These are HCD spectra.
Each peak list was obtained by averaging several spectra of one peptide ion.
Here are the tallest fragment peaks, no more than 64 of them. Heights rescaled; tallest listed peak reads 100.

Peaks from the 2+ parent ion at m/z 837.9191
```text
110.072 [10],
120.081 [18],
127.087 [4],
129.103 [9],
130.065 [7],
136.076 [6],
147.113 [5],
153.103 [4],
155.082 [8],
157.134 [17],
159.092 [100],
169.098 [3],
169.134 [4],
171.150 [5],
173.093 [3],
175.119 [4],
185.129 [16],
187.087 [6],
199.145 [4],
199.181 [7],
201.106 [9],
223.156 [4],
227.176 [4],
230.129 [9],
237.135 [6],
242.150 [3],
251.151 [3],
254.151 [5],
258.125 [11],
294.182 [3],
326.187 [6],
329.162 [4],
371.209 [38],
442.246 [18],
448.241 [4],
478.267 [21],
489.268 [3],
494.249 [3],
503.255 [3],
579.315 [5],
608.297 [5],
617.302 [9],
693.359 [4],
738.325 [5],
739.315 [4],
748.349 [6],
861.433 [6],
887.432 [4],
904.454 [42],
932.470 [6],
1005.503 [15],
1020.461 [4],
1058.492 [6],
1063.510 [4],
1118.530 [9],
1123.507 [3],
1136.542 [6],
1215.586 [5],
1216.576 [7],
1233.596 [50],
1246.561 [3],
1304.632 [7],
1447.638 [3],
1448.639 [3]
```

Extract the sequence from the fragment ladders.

Precursor m/z 837.9191 at 2+ works out to 1673.824 Da neutral mass.

y series, C-terminal residue first, counted from water plus a proton (19.018):
y1 147.113: +128.095 = K
y2 294.182: +147.069 = F
y4 478.267: +184.085 = possibly P + S (order not shown)
y5 579.315: +101.048 = T
y6 693.359: +114.044 = N
y8 904.454: +211.095 = possibly N + P (order not shown)
y9 1005.503: +101.049 = T
y10 1136.542: +131.039 = M
y11 1233.596: +97.054 = P
y12 1304.632: +71.036 = A
Final y -> MH+: 370.20 = a gap of unknown composition

Reading the b ions from the N-terminus, with a proton (1.007) as the start:
b2 185.129: +184.122 = possibly A + L/I (order not shown)
b3 371.209: +186.080 = W
b4 442.246: +71.037 = A

Partial sequence: [184.122 Da]WAPMT[211.095 Da]NT[184.085 Da]FK.

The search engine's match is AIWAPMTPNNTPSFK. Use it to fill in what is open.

The gap of 184.122 is AI, calculated 184.121.
The gap of 211.095 is PN, calculated 211.096.
The gap of 184.085 is PS, calculated 184.085.
Peptide mass: 1673.824 Da (calculated).

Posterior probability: 0.99
Fragment ions: 120.081 Imm-F | 129.103 y1-H2O | 147.113 y1 | 157.134 a2 | 159.092 Imm-W | 169.098 int. AP | 185.129 b2 | 230.129 int. WA-CO | 258.125 int. WA | 294.182 y2 | 371.209 b3 | 442.246 b4 | 478.267 y4 | 494.249 y9-H2O 2+ | 503.255 y9 2+ | 579.315 y5 | 608.297 y11-H2O 2+ | 617.302 y11 2+ | 693.359 y6 | 887.432 y8-NH3 | 904.454 y8 | 1005.503 y9 | 1118.530 y10-H2O | 1136.542 y10 | 1215.586 y11-H2O | 1216.576 y11-NH3 | 1233.596 y11 | 1304.632 y12